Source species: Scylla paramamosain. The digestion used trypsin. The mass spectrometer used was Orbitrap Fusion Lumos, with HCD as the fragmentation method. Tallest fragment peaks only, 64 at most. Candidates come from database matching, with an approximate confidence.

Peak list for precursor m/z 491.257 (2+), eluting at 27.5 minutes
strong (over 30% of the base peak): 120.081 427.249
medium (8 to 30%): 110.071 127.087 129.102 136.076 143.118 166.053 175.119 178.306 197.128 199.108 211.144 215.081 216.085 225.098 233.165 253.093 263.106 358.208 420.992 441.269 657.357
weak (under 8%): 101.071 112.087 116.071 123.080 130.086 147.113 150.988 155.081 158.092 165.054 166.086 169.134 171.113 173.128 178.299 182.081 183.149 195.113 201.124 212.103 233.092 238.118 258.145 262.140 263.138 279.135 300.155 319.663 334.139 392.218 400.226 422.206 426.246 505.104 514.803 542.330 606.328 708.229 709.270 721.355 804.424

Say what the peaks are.
mz,ion
101.071,Imm-Q
120.081,Imm-F
129.102,y(1)-H2O
130.086,y(1)-NH3
147.113,y(1)
233.165,a(2)
258.145,y(2)-NH3
300.155,internal DAL
334.139,internal FDA
358.208,y(3)-CH4SO
422.206,y(3)
542.330,y(5)-CH4SO
606.328,y(5)
657.357,y(6)-CH4SO
721.355,y(6)
804.424,y(7)-CH4SO

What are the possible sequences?
IFDALM[Oxidation]QK
ID confidence: 0.95

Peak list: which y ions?
y1, y3, y5 and y6.

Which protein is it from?
C-type lectin domain-containing protein (O3P69_020344, A0AAW0TM25), residues 90 to 97.

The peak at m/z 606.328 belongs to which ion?
mz=606.328; ion=y(5); description=the last 5 residues (ALMQK), charge 1+

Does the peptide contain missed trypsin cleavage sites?
None were missed.